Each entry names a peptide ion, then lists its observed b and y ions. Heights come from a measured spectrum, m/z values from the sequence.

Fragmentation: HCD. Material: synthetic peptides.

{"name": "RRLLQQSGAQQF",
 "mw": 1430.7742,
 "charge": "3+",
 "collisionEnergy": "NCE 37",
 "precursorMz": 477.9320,
 "peak_list": {"166.086": [5200, "y1+"], "294.145": [200, "y2+"], "313.210": [200, "b2+"], "334.222": [600, "b5++"], "398.251": [800, "b6++"], "441.767": [1100, "b7++"], "470.278": [10000, "b8++"], "505.796": [7700, "b9++"], "569.826": [6201, "b10++"], "633.855": [1300, "b11++"], "667.436": [200, "b5+"], "939.548": [400, "b8+"], "1010.585": [600, "b9+"], "1138.644": [200, "b10+"]}}

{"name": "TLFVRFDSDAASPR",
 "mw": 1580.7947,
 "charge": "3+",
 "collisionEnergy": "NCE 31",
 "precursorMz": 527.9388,
 "peak_list": {"175.119": [400, "y1+"], "215.139": [1500, "b2+"], "272.172": [200, "y2+"], "359.204": [400, "y3+"], "430.241": [600, "y4+"], "501.278": [800, "y5+"], "561.270": [300, "y10++"], "610.805": [1400, "y11++"], "616.305": [200, "y6+"], "684.339": [10000, "y12++"], "703.337": [200, "y7+"], "740.881": [400, "y13++"]}}

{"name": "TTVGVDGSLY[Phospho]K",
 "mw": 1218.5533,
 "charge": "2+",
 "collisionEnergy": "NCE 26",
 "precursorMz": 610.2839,
 "peak_list": {"147.113": [700, "y1+"], "203.103": [3101, "b2+"], "302.171": [300, "b3+"], "359.193": [1200, "b4+"], "390.142": [800, "y2+"], "431.191": [100, "y7++"], "458.261": [500, "b5+"], "503.227": [400, "y3+"], "509.236": [4299, "y9++"], "559.760": [600, "y10++"], "573.288": [300, "b6+"], "590.259": [400, "y4+"], "647.280": [2300, "y5+"], "762.307": [5601, "y6+"], "861.375": [2000, "y7+"], "918.397": [10000, "y8+"], "1017.465": [5200, "y9+"], "1073.455": [100, "b10+"], "1118.513": [100, "y10+"]}}

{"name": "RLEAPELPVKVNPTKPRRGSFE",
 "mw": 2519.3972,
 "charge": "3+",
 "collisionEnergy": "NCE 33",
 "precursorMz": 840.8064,
 "peak_list": {"148.060": [870, "y1+"], "270.192": [435, "b2+"], "284.166": [435, "b5++"], "399.235": [3914, "b3+"], "405.229": [870, "b7++"], "424.722": [870, "y7++"], "470.272": [2174, "b4+"], "488.770": [870, "y8++"], "587.820": [3044, "y10++"], "595.283": [870, "y5+"], "616.872": [3479, "b11++"], "644.841": [1740, "y11++"], "673.893": [2610, "b12++"], "694.376": [1740, "y12++"], "696.367": [8696, "b6+"], "758.423": [1305, "y13++"], "809.452": [10000, "b7+"], "836.991": [870, "b15++"], "848.437": [1740, "y7+"], "856.484": [3914, "y15++"], "913.026": [3044, "y16++"], "1005.573": [5654, "b9+"], "1026.073": [3479, "y18++"], "1061.592": [4348, "y19++"], "1126.113": [1305, "y20++"], "1133.668": [1305, "b10+"], "1174.633": [2610, "y10+"], "1182.655": [2174, "y21++"], "1232.736": [435, "b11+"], "1288.676": [1740, "y11+"], "1346.779": [1740, "b12+"], "1387.744": [435, "y12+"]}}

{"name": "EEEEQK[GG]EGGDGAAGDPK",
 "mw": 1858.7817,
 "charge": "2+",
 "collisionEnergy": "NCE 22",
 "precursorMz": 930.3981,
 "peak_list": {"244.166": [10000, "y2+"], "259.092": [200, "b2+"], "359.193": [300, "y3+"], "388.135": [200, "b3+"], "416.214": [700, "y4+"], "487.251": [700, "y5+"], "517.178": [300, "b4+"], "615.310": [900, "y7+"], "645.236": [600, "b5+"], "672.313": [700, "y13++"], "736.834": [500, "y14++"], "787.358": [500, "y9+"], "801.356": [1100, "y15++"], "844.380": [2200, "y10+"], "865.877": [300, "y16++"], "887.374": [1000, "b6+"], "973.422": [2200, "y11+"], "1016.417": [1300, "b7+"], "1215.560": [900, "y12+"], "1245.487": [900, "b10+"], "1343.619": [500, "y13+"], "1373.545": [400, "b12+"], "1444.582": [500, "b13+"], "1616.631": [5400, "b15+"]}}

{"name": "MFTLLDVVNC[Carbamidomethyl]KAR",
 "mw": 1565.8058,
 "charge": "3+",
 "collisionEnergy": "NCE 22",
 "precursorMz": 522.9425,
 "peak_list": {"279.116": [1600, "b2+"], "380.164": [400, "b3+"], "423.734": [400, "y7++"], "481.248": [700, "y8++"], "537.790": [1801, "y9++"], "594.332": [1600, "y10++"], "644.856": [10000, "y11++"], "648.325": [200, "y5+"], "718.390": [3401, "y12++"], "747.393": [100, "y6+"]}}

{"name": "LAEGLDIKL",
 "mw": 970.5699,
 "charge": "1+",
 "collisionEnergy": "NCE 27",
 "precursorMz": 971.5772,
 "peak_list": {"185.128": [400, "b2+"], "260.197": [1500, "y2+"], "314.171": [700, "b3+"], "371.193": [800, "b4+"], "373.281": [3701, "y3+"], "484.277": [1100, "b5+"], "488.308": [1600, "y4+"], "599.304": [10000, "b6+"], "601.392": [400, "y5+"], "658.413": [1899, "y6+"], "712.388": [4500, "b7+"], "787.456": [1000, "y7+"], "840.483": [8701, "b8+"], "858.493": [1000, "y8+"]}}

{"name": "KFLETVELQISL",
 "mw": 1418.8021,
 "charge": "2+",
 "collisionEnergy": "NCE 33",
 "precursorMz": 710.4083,
 "peak_list": {"132.102": [4399, "y1+"], "219.134": [10000, "y2+"], "276.171": [300, "b2+"], "332.218": [1100, "y3+"], "389.255": [800, "b3+"], "424.232": [1400, "b7++"], "460.277": [400, "y4+"], "480.774": [1300, "b8++"], "518.297": [1000, "b4+"], "544.803": [500, "b9++"], "601.345": [800, "b10++"], "619.345": [1000, "b5+"], "644.861": [400, "b11++"], "718.413": [2600, "b6+"], "847.456": [6802, "b7+"], "960.540": [4299, "b8+"], "1088.599": [6201, "b9+"], "1201.683": [800, "b10+"]}}

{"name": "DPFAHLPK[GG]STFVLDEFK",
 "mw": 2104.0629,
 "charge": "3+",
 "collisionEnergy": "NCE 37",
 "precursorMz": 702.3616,
 "peak_list": {"147.113": [4099, "y1+"], "213.087": [3799, "b2+"], "294.181": [8701, "y2+"], "360.155": [3101, "b3+"], "423.224": [3401, "y3+"], "431.193": [2000, "b4+"], "449.239": [100, "y7++"], "510.767": [400, "b8++"], "538.251": [5098, "y4+"], "568.251": [5898, "b5+"], "651.335": [8701, "y5+"], "678.341": [200, "b11++"], "681.336": [10000, "b6+"], "712.875": [2500, "y11++"], "750.403": [6499, "y6+"], "769.417": [400, "y12++"], "778.388": [800, "b7+"], "897.472": [4399, "y7+"], "998.519": [2400, "y8+"], "1020.526": [500, "b8+"], "1085.551": [3201, "y9+"], "1327.689": [500, "y10+"], "1424.742": [2100, "y11+"], "1537.826": [200, "y12+"]}}

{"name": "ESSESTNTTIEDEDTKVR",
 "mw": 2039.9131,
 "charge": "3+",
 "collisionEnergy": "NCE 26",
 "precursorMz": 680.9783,
 "peak_list": {"175.119": [200, "y1+"], "217.082": [1801, "b2+"], "252.169": [200, "y4++"], "304.114": [500, "b3+"], "374.203": [200, "y6++"], "431.717": [200, "y7++"], "433.157": [200, "b4+"], "496.238": [700, "y8++"], "503.330": [200, "y4+"], "552.780": [700, "y9++"], "618.357": [100, "y5+"], "653.828": [1899, "y11++"], "710.849": [3201, "y12++"], "747.400": [200, "y6+"], "761.373": [4900, "y13++"], "804.889": [10000, "y14++"], "862.427": [500, "y7+"], "869.411": [2000, "y15++"], "912.927": [3501, "y16++"], "956.443": [700, "y17++"], "991.469": [1100, "y8+"], "1104.553": [500, "y9+"], "1205.601": [400, "y10+"]}}

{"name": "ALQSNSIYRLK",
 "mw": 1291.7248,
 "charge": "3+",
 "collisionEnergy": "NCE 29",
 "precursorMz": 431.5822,
 "peak_list": {"147.113": [1555, "y1+"], "185.128": [3555, "b2+"], "260.197": [889, "y2+"], "290.184": [444, "y4++"], "313.187": [222, "b3+"], "346.726": [222, "y5++"], "390.242": [1111, "y6++"], "416.298": [1777, "y3+"], "447.264": [1111, "y7++"], "490.780": [6445, "y8++"], "554.809": [10000, "y9++"], "579.361": [9556, "y4+"], "601.294": [222, "b6+"], "611.351": [2222, "y10++"], "692.445": [2888, "y5+"], "779.477": [3777, "y6+"], "893.520": [2666, "y7+"], "980.552": [2222, "y8+"]}}

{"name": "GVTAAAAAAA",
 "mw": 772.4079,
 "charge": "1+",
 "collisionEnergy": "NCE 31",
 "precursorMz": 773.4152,
 "peak_list": {"258.145": [5000, "b3+"], "329.182": [5098, "b4+"], "400.219": [6802, "b5+"], "471.256": [6802, "b6+"], "542.293": [10000, "b7+"], "613.330": [8101, "b8+"], "684.367": [3201, "b9+"]}}

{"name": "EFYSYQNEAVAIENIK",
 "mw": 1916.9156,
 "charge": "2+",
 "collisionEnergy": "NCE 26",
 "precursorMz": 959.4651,
 "peak_list": {"147.113": [1100, "y1+"], "260.197": [300, "y2+"], "277.118": [5200, "b2+"], "374.240": [2200, "y3+"], "440.182": [1600, "b3+"], "503.282": [6299, "y4+"], "527.214": [1100, "b4+"], "614.830": [400, "y11++"], "616.366": [3899, "y5+"], "687.404": [10000, "y6+"], "690.277": [400, "b5+"], "696.362": [300, "y12++"], "786.472": [4299, "y7+"], "818.336": [800, "b6+"], "821.410": [2100, "y14++"], "857.509": [5698, "y8+"], "932.378": [400, "b7+"], "986.552": [3601, "y9+"], "1100.595": [7700, "y10+"], "1132.458": [400, "b9+"], "1228.653": [5898, "y11+"], "1231.527": [400, "b10+"], "1302.564": [300, "b11+"], "1391.717": [3101, "y12+"], "1478.749": [3101, "y13+"], "1641.812": [300, "y14+"]}}